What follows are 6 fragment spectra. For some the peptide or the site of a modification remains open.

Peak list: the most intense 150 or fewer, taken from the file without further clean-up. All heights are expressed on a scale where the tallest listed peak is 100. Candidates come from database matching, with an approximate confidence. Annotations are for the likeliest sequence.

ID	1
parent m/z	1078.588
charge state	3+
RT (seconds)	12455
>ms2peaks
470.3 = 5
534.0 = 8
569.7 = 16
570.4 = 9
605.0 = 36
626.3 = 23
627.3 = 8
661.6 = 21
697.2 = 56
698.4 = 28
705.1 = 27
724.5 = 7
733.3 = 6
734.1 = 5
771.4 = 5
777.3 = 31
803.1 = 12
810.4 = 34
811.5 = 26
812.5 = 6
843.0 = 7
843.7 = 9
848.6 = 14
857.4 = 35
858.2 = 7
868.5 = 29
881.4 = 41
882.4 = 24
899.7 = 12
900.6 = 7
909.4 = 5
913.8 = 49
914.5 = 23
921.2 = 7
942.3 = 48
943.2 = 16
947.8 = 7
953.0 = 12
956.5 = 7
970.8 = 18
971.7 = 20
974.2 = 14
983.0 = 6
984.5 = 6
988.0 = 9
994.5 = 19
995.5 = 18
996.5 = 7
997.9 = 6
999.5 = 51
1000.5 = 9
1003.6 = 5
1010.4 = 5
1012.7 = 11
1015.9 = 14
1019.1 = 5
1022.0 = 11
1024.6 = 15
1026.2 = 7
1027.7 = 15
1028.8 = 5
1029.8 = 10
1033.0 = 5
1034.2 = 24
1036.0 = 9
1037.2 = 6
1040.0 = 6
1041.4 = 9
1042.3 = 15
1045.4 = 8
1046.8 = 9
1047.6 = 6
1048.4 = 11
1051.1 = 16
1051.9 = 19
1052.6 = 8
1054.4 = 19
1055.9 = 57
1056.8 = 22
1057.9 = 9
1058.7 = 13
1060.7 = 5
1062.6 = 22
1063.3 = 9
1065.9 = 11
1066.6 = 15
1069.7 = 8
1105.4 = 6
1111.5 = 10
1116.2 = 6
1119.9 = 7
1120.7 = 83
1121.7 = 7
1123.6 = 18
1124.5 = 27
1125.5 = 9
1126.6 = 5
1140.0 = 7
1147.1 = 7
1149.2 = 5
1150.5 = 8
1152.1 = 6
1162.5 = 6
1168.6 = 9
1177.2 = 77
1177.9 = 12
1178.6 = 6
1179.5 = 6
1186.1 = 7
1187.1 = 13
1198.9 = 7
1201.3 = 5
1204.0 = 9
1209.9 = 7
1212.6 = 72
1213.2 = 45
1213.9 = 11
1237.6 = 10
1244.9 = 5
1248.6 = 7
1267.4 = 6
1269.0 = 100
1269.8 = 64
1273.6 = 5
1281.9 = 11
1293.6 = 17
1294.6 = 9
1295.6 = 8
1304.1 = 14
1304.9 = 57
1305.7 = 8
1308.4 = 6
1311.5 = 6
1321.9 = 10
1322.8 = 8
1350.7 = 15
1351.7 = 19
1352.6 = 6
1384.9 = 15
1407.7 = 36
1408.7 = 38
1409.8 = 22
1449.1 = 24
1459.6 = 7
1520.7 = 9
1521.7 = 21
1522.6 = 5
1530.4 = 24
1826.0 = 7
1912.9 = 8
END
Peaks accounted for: nothing assigned
Peptide candidates: none found
Precursor neutral mass: 3232.742 Da

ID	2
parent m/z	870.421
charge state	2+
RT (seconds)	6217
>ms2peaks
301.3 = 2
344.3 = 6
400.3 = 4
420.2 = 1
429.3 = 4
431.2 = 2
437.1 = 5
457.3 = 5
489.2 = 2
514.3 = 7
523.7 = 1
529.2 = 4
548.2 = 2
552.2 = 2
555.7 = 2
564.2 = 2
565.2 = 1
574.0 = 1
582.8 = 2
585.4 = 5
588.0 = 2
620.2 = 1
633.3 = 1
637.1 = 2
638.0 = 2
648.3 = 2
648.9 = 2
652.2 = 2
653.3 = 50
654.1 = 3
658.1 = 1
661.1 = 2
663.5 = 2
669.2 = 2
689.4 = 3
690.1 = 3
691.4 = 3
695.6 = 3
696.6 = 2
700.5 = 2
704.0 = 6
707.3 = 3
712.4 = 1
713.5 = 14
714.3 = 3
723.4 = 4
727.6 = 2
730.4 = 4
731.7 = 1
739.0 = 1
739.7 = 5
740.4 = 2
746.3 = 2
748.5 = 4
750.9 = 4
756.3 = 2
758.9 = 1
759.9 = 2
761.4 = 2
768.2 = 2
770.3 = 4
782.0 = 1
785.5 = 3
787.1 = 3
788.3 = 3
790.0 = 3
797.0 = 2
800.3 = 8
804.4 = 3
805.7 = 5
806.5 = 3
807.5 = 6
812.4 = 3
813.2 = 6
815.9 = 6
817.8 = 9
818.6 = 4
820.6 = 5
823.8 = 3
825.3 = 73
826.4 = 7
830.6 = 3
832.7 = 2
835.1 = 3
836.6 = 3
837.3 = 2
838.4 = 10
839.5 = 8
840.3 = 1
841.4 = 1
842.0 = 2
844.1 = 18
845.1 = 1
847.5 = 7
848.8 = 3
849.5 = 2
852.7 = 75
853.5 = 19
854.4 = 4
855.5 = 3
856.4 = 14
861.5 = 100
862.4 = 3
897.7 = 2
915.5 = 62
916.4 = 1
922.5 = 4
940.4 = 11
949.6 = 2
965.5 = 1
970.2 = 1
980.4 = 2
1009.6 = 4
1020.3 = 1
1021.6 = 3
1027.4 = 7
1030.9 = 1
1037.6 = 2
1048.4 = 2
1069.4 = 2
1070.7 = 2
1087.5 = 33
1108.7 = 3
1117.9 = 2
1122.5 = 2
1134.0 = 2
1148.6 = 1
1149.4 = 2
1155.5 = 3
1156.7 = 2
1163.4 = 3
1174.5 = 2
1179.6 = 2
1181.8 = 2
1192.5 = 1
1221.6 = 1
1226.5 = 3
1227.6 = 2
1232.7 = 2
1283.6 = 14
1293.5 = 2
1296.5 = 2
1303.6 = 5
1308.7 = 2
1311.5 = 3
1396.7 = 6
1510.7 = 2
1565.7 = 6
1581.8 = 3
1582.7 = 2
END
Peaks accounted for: 653.3 [y5]; 825.3 [y7]; 940.4 [y8]; 1027.4 [y9]; 1155.5 [y10]; 1226.5 [y11]; 1283.6 [y12]; 1396.7 [y13]; 344.3 [b1]; 457.3 [b2]; 585.4 [b4]; 713.5 [b5]; 800.3 [b6]; 915.5 [b7]; 1087.5 [b9]; 1174.5 [b10]; 1303.6 [b11]; 1565.7 [b13]; 429.3 [a2]; 861.5 [precursor-H2O++]; 654.1 [y5 iso1]; 714.3 [b5 iso1]; 826.4 [y7 iso1]; 916.4 [b7 iso1]; 1227.6 [y11 iso1]
Peptide candidates:
1. (tmt)-NIGAQSN(deam)GDSEYVR (high, 99%)
PTMs: a TMT 6/10/11-plex tag on the N-terminus and deamidation on N7; Explained intensity: 49%; Species: Rattus norvegicus; Precursor neutral mass: 1738.827 Da; Order taken from the database: G8-D9, Y12-V13

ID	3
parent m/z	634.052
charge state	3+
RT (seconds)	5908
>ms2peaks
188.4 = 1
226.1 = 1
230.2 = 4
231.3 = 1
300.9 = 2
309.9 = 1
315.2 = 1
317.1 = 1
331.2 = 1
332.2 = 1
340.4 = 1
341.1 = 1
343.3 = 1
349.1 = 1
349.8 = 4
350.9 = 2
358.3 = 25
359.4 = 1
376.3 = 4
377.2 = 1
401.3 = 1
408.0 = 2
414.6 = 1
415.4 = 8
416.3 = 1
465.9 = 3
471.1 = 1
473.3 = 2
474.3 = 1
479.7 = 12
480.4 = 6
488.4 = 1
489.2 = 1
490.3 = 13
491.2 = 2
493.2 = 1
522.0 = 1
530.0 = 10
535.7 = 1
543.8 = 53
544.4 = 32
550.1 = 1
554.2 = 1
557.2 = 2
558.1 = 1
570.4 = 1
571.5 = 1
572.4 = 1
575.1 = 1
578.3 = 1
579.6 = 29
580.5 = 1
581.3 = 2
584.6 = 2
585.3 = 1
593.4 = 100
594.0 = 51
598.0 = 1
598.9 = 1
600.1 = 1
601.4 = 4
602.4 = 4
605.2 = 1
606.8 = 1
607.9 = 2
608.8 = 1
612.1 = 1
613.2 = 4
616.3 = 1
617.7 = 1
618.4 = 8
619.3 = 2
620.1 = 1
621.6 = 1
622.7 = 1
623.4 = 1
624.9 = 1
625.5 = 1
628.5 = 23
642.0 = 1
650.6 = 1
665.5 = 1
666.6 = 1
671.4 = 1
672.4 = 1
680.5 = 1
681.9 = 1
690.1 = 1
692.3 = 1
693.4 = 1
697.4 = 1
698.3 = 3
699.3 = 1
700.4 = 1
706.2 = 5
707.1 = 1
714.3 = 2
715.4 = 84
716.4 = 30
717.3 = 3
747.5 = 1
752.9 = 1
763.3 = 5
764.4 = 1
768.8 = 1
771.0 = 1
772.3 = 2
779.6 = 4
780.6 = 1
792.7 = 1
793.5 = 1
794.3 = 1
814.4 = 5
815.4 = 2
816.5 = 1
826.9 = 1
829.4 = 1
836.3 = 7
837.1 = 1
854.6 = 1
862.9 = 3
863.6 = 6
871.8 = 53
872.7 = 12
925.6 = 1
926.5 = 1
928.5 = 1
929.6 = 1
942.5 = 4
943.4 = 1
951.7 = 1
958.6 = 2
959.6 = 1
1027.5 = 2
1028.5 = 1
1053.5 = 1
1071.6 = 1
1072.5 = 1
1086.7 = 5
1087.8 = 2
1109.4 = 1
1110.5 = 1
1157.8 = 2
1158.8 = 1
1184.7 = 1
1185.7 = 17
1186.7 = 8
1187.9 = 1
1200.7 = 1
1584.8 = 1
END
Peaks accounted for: 376.3 [y1]; 490.3 [y2]; 618.4 [y3]; 715.4 [y4]; 814.4 [y5]; 942.5 [y6]; 779.6 [y9++]; 415.4 [b3++]; 479.7 [b4++]; 1086.7 [b5]; 543.8 [b5++]; 1185.7 [b6]; 593.4 [b6++]; 706.2 [b8++]; 473.3 [y2-NH3]; 698.3 [y4-NH3]; 358.3 [y4++ or y1-H2O]; 377.2 [y1 iso1]; 474.3 [y2-NH3 iso1]; 491.2 [y2 iso1]; 619.3 [y3 iso1]; 699.3 [y4-NH3 iso1]; 716.4 [y4 iso1]; 815.4 [y5 iso1]; 943.4 [y6 iso1]; 1087.8 [b5 iso1]; 1186.7 [b6 iso1]
Peptide candidates:
1. (tmt)-LK(tmt)EEQVPQNK(tmt) (high, 99%)
PTMs: a TMT 6/10/11-plex tag on the N-terminus, a TMT 6/10/11-plex tag on K2 and a TMT 6/10/11-plex tag on K10; Explained intensity: 54%; Precursor neutral mass: 1899.134 Da; Cleavage: one end was not made by the enzyme; Order taken from the database: K2-E3

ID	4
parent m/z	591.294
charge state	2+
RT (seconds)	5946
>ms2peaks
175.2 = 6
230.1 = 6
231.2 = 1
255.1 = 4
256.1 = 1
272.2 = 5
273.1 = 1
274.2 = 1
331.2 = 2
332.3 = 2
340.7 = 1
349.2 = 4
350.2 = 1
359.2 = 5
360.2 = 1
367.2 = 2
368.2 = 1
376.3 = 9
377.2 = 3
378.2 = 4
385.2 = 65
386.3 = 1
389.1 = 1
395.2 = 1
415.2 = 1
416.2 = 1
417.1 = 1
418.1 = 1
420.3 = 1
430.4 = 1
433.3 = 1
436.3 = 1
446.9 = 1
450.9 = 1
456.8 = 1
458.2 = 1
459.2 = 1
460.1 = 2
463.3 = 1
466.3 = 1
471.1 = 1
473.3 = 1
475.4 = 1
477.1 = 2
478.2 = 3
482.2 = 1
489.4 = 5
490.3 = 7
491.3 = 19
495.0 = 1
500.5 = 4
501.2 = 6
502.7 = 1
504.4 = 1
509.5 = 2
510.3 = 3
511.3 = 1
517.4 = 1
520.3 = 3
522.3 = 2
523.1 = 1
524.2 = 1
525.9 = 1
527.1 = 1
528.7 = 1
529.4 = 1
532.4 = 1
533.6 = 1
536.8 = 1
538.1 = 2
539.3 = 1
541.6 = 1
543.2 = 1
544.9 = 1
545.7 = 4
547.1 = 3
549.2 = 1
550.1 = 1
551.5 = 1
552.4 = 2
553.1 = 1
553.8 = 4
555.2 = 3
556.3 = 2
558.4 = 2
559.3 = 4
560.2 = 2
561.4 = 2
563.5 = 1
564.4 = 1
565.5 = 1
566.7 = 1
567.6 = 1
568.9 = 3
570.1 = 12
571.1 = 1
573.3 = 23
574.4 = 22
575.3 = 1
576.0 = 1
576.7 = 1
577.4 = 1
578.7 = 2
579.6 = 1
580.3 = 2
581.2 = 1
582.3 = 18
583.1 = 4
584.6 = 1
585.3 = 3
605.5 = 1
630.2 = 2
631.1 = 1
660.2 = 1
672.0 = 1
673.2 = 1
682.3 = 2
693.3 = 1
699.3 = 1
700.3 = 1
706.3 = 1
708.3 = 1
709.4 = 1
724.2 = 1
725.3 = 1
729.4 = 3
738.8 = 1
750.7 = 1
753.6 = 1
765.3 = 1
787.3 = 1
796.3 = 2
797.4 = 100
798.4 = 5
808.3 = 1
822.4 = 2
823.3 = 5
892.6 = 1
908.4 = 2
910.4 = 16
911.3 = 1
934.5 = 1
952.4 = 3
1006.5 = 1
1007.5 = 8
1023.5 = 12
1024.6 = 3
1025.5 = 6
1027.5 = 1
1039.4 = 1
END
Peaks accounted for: 175.2 [y1]; 272.2 [y2]; 385.2 [y3]; 823.3 [y6]; 359.2 [b1]; 522.3 [b2]; 797.4 [b4]; 910.4 [b5]; 1007.5 [b6]; 255.1 [y2-NH3]; 367.2 [y3-H2O]; 331.2 [a1]; 582.3 [precursor-H2O++]; 360.2 [b1 iso1]; 386.3 [y3 iso1]; 523.1 [b2 iso1]; 798.4 [b4 iso1]; 911.3 [b5 iso1]
Peptide candidates:
1. (tmt)-EYC(cam)DIPR (high, 99%)
PTMs: a TMT 6/10/11-plex tag on the N-terminus and carbamidomethylation on C3; Explained intensity: 45%; Species: Rattus norvegicus; Precursor neutral mass: 1180.573 Da; Cleavage: one end was not made by the enzyme; Order taken from the database: C3-D4

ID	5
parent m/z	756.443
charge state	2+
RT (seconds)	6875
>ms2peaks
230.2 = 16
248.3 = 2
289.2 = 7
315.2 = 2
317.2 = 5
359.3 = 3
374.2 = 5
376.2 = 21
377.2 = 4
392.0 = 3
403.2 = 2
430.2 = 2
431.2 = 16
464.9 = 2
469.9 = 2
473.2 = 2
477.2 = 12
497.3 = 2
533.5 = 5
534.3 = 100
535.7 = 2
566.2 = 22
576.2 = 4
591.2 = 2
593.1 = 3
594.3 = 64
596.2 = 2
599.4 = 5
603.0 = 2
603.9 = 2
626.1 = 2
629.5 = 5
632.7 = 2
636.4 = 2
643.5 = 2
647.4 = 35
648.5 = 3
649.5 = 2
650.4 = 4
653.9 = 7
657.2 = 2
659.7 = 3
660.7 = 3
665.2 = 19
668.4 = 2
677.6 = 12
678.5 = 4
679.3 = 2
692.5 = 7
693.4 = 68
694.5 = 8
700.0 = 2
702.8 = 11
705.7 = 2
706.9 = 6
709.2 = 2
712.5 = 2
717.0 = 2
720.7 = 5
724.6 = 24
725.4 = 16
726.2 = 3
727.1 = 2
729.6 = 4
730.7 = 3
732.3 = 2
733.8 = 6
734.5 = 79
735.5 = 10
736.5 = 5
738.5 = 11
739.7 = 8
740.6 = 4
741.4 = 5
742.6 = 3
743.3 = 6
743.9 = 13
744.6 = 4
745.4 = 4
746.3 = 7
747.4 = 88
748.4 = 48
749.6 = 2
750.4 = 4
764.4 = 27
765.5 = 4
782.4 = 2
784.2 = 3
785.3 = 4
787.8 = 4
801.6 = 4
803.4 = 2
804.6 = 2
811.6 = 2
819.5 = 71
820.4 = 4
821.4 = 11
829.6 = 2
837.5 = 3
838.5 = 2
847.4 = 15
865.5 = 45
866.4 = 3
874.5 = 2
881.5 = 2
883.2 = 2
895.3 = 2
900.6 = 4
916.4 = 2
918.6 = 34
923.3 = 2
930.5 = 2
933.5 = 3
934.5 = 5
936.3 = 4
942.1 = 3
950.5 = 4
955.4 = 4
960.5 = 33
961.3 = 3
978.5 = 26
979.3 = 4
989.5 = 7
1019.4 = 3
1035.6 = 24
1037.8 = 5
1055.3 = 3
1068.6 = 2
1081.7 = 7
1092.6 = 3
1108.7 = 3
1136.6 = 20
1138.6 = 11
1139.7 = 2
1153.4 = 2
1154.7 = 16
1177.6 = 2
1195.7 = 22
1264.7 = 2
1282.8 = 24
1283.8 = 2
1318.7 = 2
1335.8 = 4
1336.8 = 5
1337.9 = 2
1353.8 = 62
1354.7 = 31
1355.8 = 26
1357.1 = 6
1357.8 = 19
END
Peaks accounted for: 376.2 [y1]; 477.2 [y2]; 534.3 [y3]; 647.4 [y4]; 819.5 [y6]; 918.6 [y7]; 1081.7 [y8]; 1138.6 [y9]; 1195.7 [y10]; 317.2 [b1]; 374.2 [b2]; 431.2 [b3]; 594.3 [b4]; 693.4 [b5]; 764.4 [b6]; 865.5 [b7]; 978.5 [b8]; 1035.6 [b9]; 1136.6 [b10]; 359.3 [y1-NH3]; 629.5 [y4-H2O]; 900.6 [y7-H2O]; 576.2 [b4-H2O]; 746.3 [b6-H2O]; 847.4 [b7-H2O]; 960.5 [b8-H2O]; 289.2 [a1]; 566.2 [a4]; 1108.7 [a10]; 747.4 [precursor-H2O++]; 377.2 [y1 iso1]; 648.5 [y4 iso1]; 694.5 [b5 iso1]; 765.5 [b6 iso1]; 820.4 [y6 iso1]; 866.4 [b7 iso1]; 1139.7 [y9 iso1]
Peptide candidates:
1. (tmt)-SGGYVATIGTK(tmt) (high, 99%)
PTMs: a TMT 6/10/11-plex tag on the N-terminus and a TMT 6/10/11-plex tag on K11; Explained intensity: 53%; Species: Rattus norvegicus; Precursor neutral mass: 1510.871 Da; Cleavage: one end was not made by the enzyme; Order taken from the database: none

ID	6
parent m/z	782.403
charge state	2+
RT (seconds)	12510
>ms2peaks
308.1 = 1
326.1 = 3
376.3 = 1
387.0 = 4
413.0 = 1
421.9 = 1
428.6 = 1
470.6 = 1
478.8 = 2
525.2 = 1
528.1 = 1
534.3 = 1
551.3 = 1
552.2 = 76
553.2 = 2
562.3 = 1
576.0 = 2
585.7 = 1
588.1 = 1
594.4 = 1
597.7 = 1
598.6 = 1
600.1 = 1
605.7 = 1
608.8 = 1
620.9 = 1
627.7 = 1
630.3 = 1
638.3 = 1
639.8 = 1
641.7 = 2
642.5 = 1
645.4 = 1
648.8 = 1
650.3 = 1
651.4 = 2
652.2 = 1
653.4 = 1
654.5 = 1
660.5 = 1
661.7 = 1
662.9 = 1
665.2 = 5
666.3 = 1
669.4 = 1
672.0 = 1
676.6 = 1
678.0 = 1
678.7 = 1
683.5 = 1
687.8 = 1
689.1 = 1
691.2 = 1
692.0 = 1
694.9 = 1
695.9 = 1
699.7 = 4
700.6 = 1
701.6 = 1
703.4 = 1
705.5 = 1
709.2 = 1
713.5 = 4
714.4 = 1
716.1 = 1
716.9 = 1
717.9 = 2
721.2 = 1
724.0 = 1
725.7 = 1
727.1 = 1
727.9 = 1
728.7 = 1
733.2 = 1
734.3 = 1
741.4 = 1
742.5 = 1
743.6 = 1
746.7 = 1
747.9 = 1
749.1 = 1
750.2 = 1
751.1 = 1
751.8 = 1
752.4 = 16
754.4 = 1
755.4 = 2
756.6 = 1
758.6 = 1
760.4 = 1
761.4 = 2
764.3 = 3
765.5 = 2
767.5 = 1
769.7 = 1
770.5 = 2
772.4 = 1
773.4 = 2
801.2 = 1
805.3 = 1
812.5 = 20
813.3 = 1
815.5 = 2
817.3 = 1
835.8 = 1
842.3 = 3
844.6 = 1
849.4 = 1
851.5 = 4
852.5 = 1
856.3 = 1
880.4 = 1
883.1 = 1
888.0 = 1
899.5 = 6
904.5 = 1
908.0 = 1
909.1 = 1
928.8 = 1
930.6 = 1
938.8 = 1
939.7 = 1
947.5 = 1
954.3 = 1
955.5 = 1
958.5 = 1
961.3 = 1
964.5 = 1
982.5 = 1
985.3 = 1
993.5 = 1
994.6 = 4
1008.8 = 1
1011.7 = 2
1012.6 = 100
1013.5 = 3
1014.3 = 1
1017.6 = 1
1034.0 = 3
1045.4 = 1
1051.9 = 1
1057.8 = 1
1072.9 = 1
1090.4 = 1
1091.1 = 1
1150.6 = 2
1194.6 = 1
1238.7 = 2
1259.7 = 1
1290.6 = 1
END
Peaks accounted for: 326.1 [y2]; 552.2 [y4]; 665.2 [y5]; 752.4 [y6]; 851.5 [y7]; 713.5 [b5]; 812.5 [b6]; 899.5 [b7]; 1012.6 [b8]; 994.6 [b8-H2O]; 773.4 [precursor-H2O++]; 553.2 [y4 iso1]; 666.3 [y5 iso1]; 714.4 [b5 iso1]; 813.3 [b6 iso1]; 852.5 [y7 iso1]; 1013.5 [b8 iso1]
Peptide candidates:
1. (tmt)-QGANIVSLPEC(cam)F (fairly high, 90%)
PTMs: a TMT 6/10/11-plex tag on the N-terminus and carbamidomethylation on C11; Explained intensity: 68%; Species: Rattus norvegicus; Precursor neutral mass: 1562.791 Da; Cleavage: one end was not made by the enzyme; Order taken from the database: Q1-I5, P9-E10, C11-F12

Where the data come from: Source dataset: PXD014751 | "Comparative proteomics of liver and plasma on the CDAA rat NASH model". Source organism: Rattus norvegicus. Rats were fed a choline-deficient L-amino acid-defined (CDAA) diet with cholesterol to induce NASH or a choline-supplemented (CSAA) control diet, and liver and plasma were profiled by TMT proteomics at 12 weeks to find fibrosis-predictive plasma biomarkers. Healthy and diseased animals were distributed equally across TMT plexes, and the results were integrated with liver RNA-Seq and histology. For digestion, trypsin was used. Data were collected with CID fragmentation on Orbitrap Fusion Lumos. The fragment scans are low resolution (about ±0.5 m/z).